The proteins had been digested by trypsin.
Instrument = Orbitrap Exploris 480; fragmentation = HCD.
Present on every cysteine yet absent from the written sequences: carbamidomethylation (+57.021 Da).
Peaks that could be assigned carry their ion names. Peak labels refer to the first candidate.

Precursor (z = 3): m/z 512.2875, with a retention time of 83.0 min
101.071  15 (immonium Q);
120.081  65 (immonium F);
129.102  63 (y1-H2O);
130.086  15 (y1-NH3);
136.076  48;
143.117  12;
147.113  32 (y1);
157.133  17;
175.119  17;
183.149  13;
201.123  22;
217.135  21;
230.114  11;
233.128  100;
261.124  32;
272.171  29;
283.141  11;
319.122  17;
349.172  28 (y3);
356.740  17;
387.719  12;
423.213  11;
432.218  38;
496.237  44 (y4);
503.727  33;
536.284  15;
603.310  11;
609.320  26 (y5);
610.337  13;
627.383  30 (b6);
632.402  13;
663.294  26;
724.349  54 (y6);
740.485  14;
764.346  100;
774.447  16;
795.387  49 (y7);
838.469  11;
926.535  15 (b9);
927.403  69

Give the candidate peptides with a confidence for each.
LKQISGLADLFSDK (very strong)

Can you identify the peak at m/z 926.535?
The ion b9 accounts for m/z 926.535: the first 9 residues (LKQISGLAD), charge 1+.

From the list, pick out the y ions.
y1, y3, y4, y5, y6 and y7.

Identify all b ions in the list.
b6 and b9.

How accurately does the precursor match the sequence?
Calculation gives m/z 512.2874, hence an error of +0.3 ppm.